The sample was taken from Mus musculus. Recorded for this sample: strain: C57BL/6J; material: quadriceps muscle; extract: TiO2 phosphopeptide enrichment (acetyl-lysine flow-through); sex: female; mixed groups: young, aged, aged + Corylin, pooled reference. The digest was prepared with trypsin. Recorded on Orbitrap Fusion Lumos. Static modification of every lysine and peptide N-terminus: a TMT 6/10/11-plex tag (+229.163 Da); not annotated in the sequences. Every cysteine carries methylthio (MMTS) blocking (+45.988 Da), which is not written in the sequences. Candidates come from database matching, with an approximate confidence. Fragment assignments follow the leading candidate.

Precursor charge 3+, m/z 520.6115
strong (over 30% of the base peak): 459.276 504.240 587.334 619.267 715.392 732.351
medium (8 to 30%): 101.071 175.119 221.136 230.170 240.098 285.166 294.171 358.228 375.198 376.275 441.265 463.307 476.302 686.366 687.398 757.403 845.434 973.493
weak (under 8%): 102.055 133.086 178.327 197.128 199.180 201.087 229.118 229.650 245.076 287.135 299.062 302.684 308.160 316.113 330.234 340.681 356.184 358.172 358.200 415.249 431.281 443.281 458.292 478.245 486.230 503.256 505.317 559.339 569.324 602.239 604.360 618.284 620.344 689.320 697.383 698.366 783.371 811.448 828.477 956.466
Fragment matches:
ion	m/z
y1 +R	175.119
y3 +AE	375.198
y4 +E	504.240
y5 +D	619.267
y6 +L	732.351
y7 +I	845.434
y8 +Q	973.493
b2 +GA	358.228
b3 +T	459.276
b4 +Q	587.334
b5 +Q	715.392
b6 +I	828.477
y2-NH3	287.135
y3-NH3	358.172
y4-H2O	486.230
y5-NH3	602.239
y8-NH3	956.466
y8-H2O²⁺	478.245
b3-H2O	441.265
b4-H2O	569.324
b5-H2O	697.383
b5-NH3	698.366
b6-NH3	811.448
a2	330.234
a3	431.281
a4	559.339
a5	687.398
int EA	201.087
int LD	229.118
int DE	245.076
int DEA	316.113
imm Q	101.071
imm E	102.055
whole tag	230.170
Putative peptide: GATQQILDEAER
Confidence in the match: 0.99
Modified residues: only the fixed ones
Monoisotopic mass: 1558.8154 Da
Precursor error: -1.7 ppm
Matched intensity: 74%
Backbone bonds with an ion: 9 of 11
Protein: T-complex protein 1 subunit beta (Cct2, P80314)
Precursor neutral mass: 1558.813 Da
Order taken from the database: G1-A2, A10-E11
Probable co-eluting peptide: NVQDAIADAEQR [z=3] - b2 443.281, y4 503.256, y5 618.284, b4 686.366, y6 689.320, b5 757.403